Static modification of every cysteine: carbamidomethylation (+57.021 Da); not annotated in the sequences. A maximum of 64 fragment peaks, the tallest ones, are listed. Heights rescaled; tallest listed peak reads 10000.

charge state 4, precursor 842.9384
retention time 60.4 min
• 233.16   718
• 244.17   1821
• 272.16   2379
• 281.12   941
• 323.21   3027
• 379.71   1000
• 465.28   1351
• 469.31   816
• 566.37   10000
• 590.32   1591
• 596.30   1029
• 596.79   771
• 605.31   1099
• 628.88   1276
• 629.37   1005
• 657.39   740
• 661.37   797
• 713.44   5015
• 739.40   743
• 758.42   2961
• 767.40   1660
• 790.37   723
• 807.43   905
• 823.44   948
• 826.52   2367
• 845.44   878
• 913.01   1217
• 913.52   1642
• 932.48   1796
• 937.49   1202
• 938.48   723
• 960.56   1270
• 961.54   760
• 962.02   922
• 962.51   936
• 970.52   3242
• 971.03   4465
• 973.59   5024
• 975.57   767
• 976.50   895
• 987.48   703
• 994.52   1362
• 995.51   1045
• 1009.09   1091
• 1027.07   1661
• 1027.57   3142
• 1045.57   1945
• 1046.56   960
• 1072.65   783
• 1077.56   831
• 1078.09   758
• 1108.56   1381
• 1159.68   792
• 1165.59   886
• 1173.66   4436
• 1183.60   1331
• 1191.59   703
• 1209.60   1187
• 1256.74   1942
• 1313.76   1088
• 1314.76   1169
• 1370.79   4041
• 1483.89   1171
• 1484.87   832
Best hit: no peptide assigned
Neutral mass: 3367.724 Da

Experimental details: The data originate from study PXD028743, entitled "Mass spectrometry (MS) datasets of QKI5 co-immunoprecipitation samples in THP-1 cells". Organism: Homo sapiens. Digestion was done with trypsin. Acquired on Q Exactive with HCD.